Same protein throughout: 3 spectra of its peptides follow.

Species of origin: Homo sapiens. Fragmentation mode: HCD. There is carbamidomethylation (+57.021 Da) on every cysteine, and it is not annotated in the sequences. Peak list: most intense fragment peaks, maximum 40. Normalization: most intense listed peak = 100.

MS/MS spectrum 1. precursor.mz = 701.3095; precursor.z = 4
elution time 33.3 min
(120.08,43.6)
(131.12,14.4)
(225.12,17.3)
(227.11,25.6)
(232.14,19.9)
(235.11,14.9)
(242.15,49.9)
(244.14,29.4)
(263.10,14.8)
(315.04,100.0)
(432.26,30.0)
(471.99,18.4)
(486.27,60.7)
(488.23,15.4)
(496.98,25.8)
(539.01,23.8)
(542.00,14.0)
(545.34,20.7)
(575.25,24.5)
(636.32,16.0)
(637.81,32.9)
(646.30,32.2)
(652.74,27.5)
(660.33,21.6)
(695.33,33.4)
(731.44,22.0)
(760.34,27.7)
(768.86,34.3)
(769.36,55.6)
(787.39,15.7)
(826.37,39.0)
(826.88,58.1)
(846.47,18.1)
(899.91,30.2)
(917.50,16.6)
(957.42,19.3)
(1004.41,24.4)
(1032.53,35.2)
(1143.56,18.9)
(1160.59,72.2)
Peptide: SRPM[+15.9949]SANEDFDFDTEEKATEPANGK
Assignment confidence: high
Labelled peaks:
mz,ion
486.27,y5
826.88,y15++ iso1
769.36,y14++ iso1
120.08,Imm-F
826.37,y15++
768.86,y14++
695.33,y13++
637.81,y12++
646.30,b6
899.91,y16++
244.14,b2
760.34,b7
227.11,b2-NH3
575.25,b5
1004.41,b9
957.42,y17++
787.39,y8
488.23,b4
235.11,internal-DF-CO
263.10,internal-DF

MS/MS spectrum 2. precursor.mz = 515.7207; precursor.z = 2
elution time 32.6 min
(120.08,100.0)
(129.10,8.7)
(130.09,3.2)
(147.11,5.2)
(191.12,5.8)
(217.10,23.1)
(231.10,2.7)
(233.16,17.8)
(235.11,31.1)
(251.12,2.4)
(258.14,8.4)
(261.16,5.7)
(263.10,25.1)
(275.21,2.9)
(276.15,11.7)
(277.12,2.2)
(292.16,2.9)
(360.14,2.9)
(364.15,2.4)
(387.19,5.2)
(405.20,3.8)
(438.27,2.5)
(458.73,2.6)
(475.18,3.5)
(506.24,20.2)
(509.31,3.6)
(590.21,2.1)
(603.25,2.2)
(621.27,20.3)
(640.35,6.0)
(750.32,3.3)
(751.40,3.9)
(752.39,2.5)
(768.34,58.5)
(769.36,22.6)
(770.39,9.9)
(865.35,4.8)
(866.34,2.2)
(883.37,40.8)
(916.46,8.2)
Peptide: FDFDTEEK
Assignment confidence: high
Labelled peaks:
mz,ion
120.08,Imm-F
768.34,y6
883.37,y7
235.11,a2
263.10,b2
621.27,y5
506.24,y4
276.15,y2
129.10,y1-H2O
258.14,y2-H2O
387.19,y3-H2O
147.11,y1
865.35,y7-H2O
405.20,y3
750.32,y6-H2O
130.09,y1-NH3
360.14,internal-TEE
231.10,internal-TE
364.15,internal-FDT
866.34,y7-NH3
603.25,y5-H2O

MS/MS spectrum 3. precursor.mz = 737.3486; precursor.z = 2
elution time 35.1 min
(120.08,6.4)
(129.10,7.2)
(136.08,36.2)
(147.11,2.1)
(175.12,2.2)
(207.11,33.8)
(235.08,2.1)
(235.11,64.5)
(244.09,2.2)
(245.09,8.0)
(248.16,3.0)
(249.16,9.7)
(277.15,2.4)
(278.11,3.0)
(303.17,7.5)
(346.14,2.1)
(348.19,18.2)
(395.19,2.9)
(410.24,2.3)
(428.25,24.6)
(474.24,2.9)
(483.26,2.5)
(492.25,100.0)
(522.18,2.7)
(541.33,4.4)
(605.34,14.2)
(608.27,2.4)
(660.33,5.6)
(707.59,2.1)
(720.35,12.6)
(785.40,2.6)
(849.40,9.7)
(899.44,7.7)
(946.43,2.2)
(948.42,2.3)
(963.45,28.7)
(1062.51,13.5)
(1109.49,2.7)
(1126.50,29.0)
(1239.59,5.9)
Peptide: YAIYNEDIPM[+15.9949]TK
Assignment confidence: high
Labelled peaks:
mz,ion
492.25,y4
235.11,b2
136.08,Imm-Y
207.11,a2
1126.50,y9
963.45,y8
428.25,y4-CH4SO
348.19,b3
605.34,y5
1062.51,y9-CH4SO
720.35,y6
849.40,y7
249.16,internal-IY-CO
245.09,internal-PM[+15.9949]
899.44,y8-CH4SO
129.10,y1-H2O
1239.59,y10
541.33,y5-CH4SO
278.11,internal-YN
248.16,y2
474.24,y4-H2O
395.19,y3
522.18,internal-YNED
785.40,y7-CH4SO
277.15,internal-IY
608.27,b5-NH3
244.09,internal-NE
147.11,y1
346.14,internal-PM[+15.9949]T

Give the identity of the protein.
Putative ankyrin repeat domain-containing protein 26-like protein (ANKRD26P1, Q6NSI1).

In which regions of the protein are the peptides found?
YAIYNEDIPMTK (155-166), SRPMSANEDFDFDTEEKATEPANGK (276-300), FDFDTEEK (285-292).

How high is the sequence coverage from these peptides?
That is 37 of 321 residues, so 12%.